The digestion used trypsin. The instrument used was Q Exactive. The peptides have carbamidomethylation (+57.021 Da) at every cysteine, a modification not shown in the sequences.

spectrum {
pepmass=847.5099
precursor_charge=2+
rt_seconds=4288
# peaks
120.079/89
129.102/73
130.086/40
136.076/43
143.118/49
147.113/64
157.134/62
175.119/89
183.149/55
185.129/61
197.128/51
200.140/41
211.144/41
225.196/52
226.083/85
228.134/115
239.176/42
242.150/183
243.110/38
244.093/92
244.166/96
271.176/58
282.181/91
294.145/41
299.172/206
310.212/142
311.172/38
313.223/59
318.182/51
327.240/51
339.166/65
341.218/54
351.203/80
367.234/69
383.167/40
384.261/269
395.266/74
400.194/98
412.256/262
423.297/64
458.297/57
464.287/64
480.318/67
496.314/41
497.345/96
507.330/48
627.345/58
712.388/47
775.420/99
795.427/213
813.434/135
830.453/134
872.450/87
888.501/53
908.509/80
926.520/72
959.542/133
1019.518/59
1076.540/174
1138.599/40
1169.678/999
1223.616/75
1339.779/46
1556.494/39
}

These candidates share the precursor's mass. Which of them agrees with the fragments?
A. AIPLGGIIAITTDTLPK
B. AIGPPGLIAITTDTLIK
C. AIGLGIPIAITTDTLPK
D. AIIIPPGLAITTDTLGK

Choose C, AIGLGIPIAITTDTLPK. Count of matched b and y ions: 9 for A, 3 for B, 11 for C and 2 for D.

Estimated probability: 0.99
Interpreted peaks: 129.102 = y1-H2O; 130.086 = y1-NH3; 147.113 = y1; 157.134 = a2; 185.129 = b2; 228.134 = internal-GLG; 242.150 = b3; 244.166 = y2; 282.181 = internal-PIA; 341.218 = internal-IGLG; 384.261 = a5; 395.266 = internal-IPIA; 412.256 = b5; 458.297 = y4; 496.314 = internal-PIAIT; 507.330 = b6-H2O; 775.420 = y7; 888.501 = y8; 959.542 = y9; 1169.678 = y11; 1339.779 = y13
Probable co-eluting peptide: ENLDFGFGSTYIGFK/2 at m/z 847.91, with 244.093 = b2; 351.203 = y3; 464.287 = y4; 872.450 = y8; 1019.518 = y9; 1076.540 = y10; 1223.616 = y11